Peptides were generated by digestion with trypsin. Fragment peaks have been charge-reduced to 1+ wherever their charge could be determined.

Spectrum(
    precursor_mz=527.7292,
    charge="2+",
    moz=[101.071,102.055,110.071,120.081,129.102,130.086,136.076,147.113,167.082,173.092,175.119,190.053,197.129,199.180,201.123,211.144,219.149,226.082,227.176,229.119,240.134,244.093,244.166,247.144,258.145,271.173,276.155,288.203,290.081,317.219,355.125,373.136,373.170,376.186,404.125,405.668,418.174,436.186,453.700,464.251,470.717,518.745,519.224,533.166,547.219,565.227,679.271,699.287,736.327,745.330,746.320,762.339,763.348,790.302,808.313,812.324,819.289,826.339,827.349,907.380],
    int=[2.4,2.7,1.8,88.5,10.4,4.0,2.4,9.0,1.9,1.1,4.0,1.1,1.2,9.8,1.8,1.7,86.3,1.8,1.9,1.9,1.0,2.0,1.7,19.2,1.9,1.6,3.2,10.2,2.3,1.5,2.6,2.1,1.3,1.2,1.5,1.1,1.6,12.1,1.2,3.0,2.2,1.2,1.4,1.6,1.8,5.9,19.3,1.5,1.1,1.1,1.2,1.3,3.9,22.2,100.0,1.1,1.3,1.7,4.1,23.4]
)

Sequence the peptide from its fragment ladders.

Since the precursor at m/z 527.7292 has charge 2+, its neutral mass is 1053.444 Da.

y series | from C-terminus | start H2O + H+ (19.018):
y1 147.113: +128.095 = K
y2 276.155: +129.042 = E
y3 436.186: +160.031 = C(+57.02)
y4 565.227: +129.041 = E
y5 679.271: +114.044 = N
y6 808.313: +129.042 = E
y7 907.380: +99.067 = V
Mass difference, last y ion to MH+: 147.07 = F

b ladder as read from the N-terminus, with a proton (1.007) as the base:
b2 247.144: +246.137 = a gap (could be F + V, in either order)
b3 376.186: +129.042 = E

matched_peptide = FVENEC(+57.02)EK; calculated_mass = 1053.444 Da.

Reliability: 99%
Assignments:
147.11  y1
276.16  y2
436.19  y3
565.23  y4
679.27  y5
808.31  y6
907.38  y7
247.14  b2
376.19  b3
129.10  y1-18
130.09  y1-17
258.15  y2-18
418.17  y3-18
547.22  y4-18
790.30  y6-18
219.15  a2
201.12  internal-VE-28
226.08  internal-EN-18
229.12  internal-VE
244.09  internal-EN
290.08  internal-EC(+57.02)
355.13  internal-ENE-18
373.14  internal-ENE
404.13  internal-NEC(+57.02)
533.17  internal-ENEC(+57.02)
102.06  E immonium
120.08  F immonium